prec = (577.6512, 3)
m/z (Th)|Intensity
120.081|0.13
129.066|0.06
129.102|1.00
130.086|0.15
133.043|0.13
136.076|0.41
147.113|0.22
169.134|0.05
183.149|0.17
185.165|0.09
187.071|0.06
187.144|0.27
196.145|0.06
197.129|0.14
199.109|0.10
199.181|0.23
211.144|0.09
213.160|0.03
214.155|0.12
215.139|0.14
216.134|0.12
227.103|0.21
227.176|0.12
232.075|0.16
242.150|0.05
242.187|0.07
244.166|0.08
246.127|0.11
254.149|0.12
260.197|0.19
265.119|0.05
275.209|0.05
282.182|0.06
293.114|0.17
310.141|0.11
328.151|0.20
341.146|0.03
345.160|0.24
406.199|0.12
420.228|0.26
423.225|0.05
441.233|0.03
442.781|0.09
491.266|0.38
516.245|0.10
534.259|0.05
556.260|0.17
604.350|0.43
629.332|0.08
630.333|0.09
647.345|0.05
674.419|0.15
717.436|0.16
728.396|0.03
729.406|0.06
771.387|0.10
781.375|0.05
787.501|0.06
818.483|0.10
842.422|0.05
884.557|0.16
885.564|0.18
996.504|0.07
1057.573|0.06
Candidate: SKPETIDAATLLAC(cam)LK
Estimated confidence: 0.99
Molecular formula: C75H131N19O25S
Share of listed intensity explained: 49%
Bonds covered: 10 of 15
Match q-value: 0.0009
Protein: Oligopeptidase F (pepF, Q73JD6)
Residues: 69-84
Species: Treponema denticola
Observed mass: 1729.932 Da
Order taken from the database: S1-K2, P3-D7
Fragment annotation: y1+ +K 147.113; y2+ +L 260.197; y3+ +C(cam) 420.228; y4+ +A 491.266; y5+ +L 604.350; y6+ +L 717.436; y7+ +T 818.483; b2+ +SK 216.134; b7+ 771.387; b8+ +A 842.422; y1-H2O+ 129.102; y1-NH3+ 130.086; y2-H2O+ 242.187; y10-H2O+ 1057.573; b2-NH3+ 199.109; b10-H2O+ 996.504; int. PET-H2O 310.141; int. PET 328.151; int. LAC(cam) 345.160; int. PETI 441.233; int. PETID 556.260; C(cam) immonium 133.043

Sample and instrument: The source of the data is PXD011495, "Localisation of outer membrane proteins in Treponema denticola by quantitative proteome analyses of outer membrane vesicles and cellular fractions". Sample from Treponema denticola ATCC 35405. Conditions of this sample: strain: ATCC 35405. The digesting enzyme was trypsin. Instrument and fragmentation method: Q Exactive, HCD.